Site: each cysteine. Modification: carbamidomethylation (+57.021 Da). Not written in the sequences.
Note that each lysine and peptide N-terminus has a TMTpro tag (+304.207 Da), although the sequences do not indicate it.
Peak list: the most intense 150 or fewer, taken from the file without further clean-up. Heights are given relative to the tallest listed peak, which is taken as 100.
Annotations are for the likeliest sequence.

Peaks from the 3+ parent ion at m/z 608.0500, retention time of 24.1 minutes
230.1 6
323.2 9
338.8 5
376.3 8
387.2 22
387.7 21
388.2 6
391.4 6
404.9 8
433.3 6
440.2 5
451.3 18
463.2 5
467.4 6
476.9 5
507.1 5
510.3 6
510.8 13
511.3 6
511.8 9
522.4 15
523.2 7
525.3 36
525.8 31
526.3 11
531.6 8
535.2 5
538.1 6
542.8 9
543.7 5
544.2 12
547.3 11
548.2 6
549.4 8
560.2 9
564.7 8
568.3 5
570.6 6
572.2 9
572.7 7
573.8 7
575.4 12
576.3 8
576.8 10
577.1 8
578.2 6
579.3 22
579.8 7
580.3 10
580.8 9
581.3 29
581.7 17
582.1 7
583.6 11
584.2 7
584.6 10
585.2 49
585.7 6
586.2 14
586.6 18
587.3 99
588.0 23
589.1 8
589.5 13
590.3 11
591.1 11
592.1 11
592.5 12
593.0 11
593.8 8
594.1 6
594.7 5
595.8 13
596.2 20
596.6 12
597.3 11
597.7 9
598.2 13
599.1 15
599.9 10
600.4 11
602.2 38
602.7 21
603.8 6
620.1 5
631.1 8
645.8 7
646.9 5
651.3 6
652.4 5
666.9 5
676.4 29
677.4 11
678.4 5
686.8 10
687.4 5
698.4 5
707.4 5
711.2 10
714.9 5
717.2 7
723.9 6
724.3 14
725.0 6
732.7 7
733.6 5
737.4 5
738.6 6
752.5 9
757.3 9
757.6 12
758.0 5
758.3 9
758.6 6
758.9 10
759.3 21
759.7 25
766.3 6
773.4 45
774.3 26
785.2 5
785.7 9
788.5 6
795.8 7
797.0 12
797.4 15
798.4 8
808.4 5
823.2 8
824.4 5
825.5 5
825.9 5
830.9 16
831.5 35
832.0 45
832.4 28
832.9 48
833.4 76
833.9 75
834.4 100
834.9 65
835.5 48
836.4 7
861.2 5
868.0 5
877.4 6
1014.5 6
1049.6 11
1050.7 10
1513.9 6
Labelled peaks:
451.3  y1
522.4  y2
579.3  y3
676.4  y4
773.4  y5
387.2  y5++
1014.5  y8
724.3  y9++
376.3  b1
808.4  b2
404.9  b2++
1049.6  b5
525.3  b5++
573.8  b6++
686.8  b9++
602.2  parent-H2O+++
523.2  y2 isotope
677.4  y4 isotope
774.3  y5 isotope
Shortlist: {"AKGPSPPGAK": 0.90}
Mods: only the fixed ones
Molecular formula: C64[13C]21H143N15[15N]6O21
Precursor error: -0.7 ppm
Matched intensity: 16%
Cleavages seen: 7 of 9

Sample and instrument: Derived from Homo sapiens. The sample: strain: Ramos; material: cells; extract: streptavidin enrichment of probe-labelled proteins (protein-directed ABPP); method: TMT multiplex, MS3, Orbitrap; multiplexed conditions: DMSO or competitors FWG-1A, FWG-1B, FWG-2A, FWG-2B (50 µM, 3 h) followed by alkyne probes FWG-3A, FWG-3B, FWG-4A, FWG-4B (10 µM, 1 h); fraction: 10. Enzyme: trypsin. Fragmentation | CID. Fragment m/z values are accurate only to about 0.5.